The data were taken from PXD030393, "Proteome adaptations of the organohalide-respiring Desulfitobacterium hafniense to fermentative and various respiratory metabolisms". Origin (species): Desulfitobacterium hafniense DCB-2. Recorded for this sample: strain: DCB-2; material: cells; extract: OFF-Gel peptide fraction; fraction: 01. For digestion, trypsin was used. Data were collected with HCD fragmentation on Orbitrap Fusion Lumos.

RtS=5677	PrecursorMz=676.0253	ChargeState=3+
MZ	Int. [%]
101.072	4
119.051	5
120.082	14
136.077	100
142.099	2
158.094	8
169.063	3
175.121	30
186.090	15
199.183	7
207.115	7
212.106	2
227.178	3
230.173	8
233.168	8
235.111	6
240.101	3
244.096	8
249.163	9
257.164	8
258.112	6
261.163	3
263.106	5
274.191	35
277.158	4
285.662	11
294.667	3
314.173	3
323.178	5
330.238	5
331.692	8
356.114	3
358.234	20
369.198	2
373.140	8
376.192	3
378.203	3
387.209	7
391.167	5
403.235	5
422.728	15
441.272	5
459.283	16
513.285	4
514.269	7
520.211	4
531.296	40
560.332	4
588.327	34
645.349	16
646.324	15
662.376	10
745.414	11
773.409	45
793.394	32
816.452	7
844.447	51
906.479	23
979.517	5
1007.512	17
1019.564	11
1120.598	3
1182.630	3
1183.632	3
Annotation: 175.121 = y1+; 274.191 = y2+; 403.235 = y3+; 531.296 = y4+; 646.324 = y5+; 793.394 = y6+; 906.479 = y7+; 1019.564 = y8+; 1182.630 = y9+; 358.234 = b1+; 459.283 = b2+; 588.327 = b3+; 645.349 = b4+; 773.409 = b5+; 844.447 = b6+; 1007.512 = b7+; 1120.598 = b8+; 158.094 = y1-NH3+; 257.164 = y2-NH3+; 513.285 = y4-H2O+; 514.269 = y4-NH3+; 441.272 = b2-H2O+; 330.238 = a1+; 560.332 = a3+; 745.414 = a5+; 816.452 = a6+; 979.517 = a7+; 186.090 = int. GQ; 199.183 = int. LL-CO; 207.115 = int. AY-CO; 227.178 = int. LL; 233.168 = int. LF-CO; 235.111 = int. AY; 240.101 = int. QE-H2O; 244.096 = int. DQ; 249.163 = int. YL-CO; 258.112 = int. QE; 261.163 = int. LF; 263.106 = int. FD; 277.158 = int. YL; 373.140 = int. DQE; 376.192 = int. LFD; 391.167 = int. FDQ; 520.211 = int. FDQE; 101.072 = Imm-Q; 120.082 = Imm-F; 136.077 = Imm-Y; 230.173 = intact tag; 1183.632 = y9+ 13C
Candidate: [+229.1629]-QTEGQAYLLFDQEVR
Chance of being right: 0.99
Monoisotopic mass: 2025.0370 Da; Explained intensity: 89%; Bonds covered: 14 of 14; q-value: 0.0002; Protein match: Urocanate reductase (Dhaf_4309, B8FUP4); Protein positions: 328-342; Species: Desulfitobacterium hafniense; Neutral mass: 2025.054 Da